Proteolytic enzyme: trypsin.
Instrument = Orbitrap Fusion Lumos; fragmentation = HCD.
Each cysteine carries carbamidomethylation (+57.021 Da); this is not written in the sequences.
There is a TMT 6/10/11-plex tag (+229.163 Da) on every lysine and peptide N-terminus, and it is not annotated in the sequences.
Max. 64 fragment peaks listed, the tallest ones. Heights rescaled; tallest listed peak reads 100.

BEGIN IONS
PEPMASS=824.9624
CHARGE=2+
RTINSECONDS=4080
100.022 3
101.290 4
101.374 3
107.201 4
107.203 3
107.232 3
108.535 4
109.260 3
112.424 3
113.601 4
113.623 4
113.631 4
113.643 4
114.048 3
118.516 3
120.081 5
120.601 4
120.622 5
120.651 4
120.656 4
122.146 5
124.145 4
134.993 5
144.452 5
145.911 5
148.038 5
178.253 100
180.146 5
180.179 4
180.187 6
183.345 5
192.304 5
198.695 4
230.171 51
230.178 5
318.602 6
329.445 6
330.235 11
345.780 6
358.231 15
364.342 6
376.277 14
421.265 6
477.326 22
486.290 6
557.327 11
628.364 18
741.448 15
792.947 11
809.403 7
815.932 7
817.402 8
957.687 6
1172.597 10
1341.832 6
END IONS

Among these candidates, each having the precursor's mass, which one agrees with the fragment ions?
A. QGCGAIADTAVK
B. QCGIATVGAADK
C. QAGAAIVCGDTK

Answer: C
Matching b and y ions: 2 for A, 2 for B and 9 for C.

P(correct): 99%
Peak annotations:
cleaved tag 230.171
a1 330.235
b1 358.231
y1 376.277
y2 477.326
b3 486.290
b4 557.327
b5 628.364
b6 741.448
y5 809.403
b10 1172.597